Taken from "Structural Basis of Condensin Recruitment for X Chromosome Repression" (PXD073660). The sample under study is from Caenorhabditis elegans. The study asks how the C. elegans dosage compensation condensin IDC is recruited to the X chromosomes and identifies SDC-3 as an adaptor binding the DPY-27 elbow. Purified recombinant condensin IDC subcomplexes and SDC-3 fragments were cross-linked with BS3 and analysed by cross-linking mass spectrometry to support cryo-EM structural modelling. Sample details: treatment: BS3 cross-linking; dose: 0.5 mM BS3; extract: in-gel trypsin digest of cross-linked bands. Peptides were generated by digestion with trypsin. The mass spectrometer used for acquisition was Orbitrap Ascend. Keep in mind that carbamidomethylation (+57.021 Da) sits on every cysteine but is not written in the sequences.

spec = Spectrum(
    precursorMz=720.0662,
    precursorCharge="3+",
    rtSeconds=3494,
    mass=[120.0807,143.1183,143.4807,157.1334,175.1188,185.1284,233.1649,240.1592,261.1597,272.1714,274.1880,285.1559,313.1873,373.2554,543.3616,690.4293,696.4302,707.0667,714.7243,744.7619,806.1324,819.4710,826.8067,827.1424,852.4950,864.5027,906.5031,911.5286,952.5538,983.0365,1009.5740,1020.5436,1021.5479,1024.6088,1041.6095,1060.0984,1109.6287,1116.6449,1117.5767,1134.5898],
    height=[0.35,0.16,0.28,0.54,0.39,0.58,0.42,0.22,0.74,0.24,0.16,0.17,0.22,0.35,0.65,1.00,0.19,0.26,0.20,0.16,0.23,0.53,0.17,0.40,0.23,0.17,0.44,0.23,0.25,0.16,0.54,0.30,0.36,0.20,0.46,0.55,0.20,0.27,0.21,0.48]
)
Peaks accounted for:
175.1188  y1 +R
274.1880  y2 +V
373.2554  y3 +V
543.3616  y5 +GI
690.4293  y6 +F
819.4710  y7 +E
906.5031  y8 +S
1020.5436  y9 +N
1134.5898  y10 +N
911.5286  b8
1024.6088  b9 +I
157.1334  int(LA-CO)
185.1284  int(LA)
313.1873  int(LAQ)
120.0807  Imm-F
1021.5479  y9 iso1
ID: KLAQVK[+27.9949]TNINNSEFGIVVR
Posterior probability: 80%
Close rivals: other 20%
Neutral mass: 2157.177 Da